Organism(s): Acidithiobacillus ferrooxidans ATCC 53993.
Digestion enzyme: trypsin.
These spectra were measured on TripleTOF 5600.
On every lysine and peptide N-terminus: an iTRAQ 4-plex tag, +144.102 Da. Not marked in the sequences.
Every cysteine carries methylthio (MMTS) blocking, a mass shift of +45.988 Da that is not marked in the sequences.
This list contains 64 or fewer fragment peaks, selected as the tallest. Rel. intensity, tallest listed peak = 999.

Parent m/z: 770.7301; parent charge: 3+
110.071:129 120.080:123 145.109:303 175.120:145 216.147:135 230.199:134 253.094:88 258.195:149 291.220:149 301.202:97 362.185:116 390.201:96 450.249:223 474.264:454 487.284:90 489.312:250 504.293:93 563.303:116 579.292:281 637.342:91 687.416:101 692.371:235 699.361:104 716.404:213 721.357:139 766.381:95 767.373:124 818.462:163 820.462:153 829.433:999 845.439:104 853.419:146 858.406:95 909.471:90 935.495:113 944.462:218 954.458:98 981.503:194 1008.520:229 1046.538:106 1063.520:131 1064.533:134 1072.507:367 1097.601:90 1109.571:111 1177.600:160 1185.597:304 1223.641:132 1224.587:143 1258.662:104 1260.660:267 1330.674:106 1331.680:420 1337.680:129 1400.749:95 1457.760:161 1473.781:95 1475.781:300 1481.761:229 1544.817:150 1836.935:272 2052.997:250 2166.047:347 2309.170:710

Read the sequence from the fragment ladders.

From precursor m/z 770.7301 and charge 3+, the neutral mass comes to 2309.168 Da.

y ions in order from the C-terminus, measured from water plus a proton (19.018):
y1 175.120: +156.102 = R
y3 450.249: +275.129 = a gap that could be F + Q
y4 579.292: +129.043 = E
y5 692.371: +113.079 = L/I
y6 829.433: +137.062 = H
y7 944.462: +115.029 = D
y8 1072.507: +128.045 = Q
y9 1185.597: +113.090 = L/I
y11 1544.817: +359.220 = a gap that could be K(+144.10) + S
y13 1836.935: +292.118 = a gap that could be E + Y
y15 2052.997: +216.062 = a gap that could be D + T, or E + S
Last y -> MH+ (whole peptide): 257.18 = L/I with the terminal +144.10

b series, N-terminal residue first, counted from a proton (1.007):
b1 258.195: +257.188 = L/I with the terminal +144.10
b3 474.264: +216.069 = a gap that could be D + T, or E + S
b4 637.342: +163.078 = Y
b5 766.381: +129.039 = E
b6 853.419: +87.038 = S

Between the cleavages of b 853.419 and y 1185.597, by the precursor mass: 272.17 = K(+144.10)

Putting the steps together: L<gap 216.069>YESKLQDHLE<gap 275.129>R. This is not a full sequence. Leu and Ile weigh the same, so both are written L.

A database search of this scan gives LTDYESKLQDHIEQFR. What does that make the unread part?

Gap 216.069 -> TD (216.075)
Gap 275.129 -> QF (275.127)
Its calculated mass is 2309.190 Da, and the precursor gives 2309.168.

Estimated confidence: 0.99
Explained peaks: 175.120 y_1; 450.249 y_3; 579.292 y_4; 692.371 y_5; 829.433 y_6; 944.462 y_7; 1072.507 y_8; 1185.597 y_9; 1544.817 y_11; 1836.935 y_13; 2052.997 y_15; 258.195 b_1; 474.264 b_3; 637.342 b_4; 766.381 b_5; 853.419 b_6; 563.303 b_7(2+); 1481.761 b_10; 230.199 a_1; 253.094 int DH; 110.071 H immonium; 120.080 F immonium; 145.109 intact tag